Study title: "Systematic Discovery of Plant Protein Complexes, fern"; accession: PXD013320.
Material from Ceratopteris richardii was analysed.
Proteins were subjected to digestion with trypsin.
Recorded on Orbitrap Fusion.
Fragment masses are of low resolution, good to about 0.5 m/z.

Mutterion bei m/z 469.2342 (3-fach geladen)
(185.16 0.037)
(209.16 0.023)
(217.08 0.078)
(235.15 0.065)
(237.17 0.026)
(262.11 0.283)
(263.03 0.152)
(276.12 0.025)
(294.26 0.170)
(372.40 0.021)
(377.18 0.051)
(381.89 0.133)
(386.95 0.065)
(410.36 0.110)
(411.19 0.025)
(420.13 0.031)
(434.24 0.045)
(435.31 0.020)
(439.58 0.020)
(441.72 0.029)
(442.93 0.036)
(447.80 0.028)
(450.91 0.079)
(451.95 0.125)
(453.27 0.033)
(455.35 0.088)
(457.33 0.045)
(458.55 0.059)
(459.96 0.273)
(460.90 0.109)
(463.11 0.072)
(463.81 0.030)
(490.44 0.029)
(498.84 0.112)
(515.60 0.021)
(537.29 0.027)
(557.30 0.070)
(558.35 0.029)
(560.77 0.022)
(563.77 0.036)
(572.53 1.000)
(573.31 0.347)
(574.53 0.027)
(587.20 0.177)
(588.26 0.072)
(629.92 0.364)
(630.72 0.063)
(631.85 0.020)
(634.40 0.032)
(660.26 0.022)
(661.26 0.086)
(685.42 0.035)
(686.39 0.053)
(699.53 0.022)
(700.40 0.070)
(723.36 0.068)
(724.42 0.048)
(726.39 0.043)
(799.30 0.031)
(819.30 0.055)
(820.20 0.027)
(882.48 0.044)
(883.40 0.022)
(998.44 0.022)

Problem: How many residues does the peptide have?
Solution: Number of residues: 12.

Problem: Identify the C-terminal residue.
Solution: Arginine (R).

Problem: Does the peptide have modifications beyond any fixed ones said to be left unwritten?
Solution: Nope.

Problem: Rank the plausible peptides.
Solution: FDFSHGKPIDSR (very high)

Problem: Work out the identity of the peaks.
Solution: {"262.11": "y2", "377.18": "y3", "587.20": "y5", "294.26": "y5^2", "455.35": "y8^2", "498.84": "y9^2", "572.53": "y10^2", "629.92": "y11^2", "819.30": "b7", "410.36": "b7^2", "235.15": "a2", "381.89": "y10^3 or a3", "588.26": "y5 M+1", "820.20": "b7 M+1"}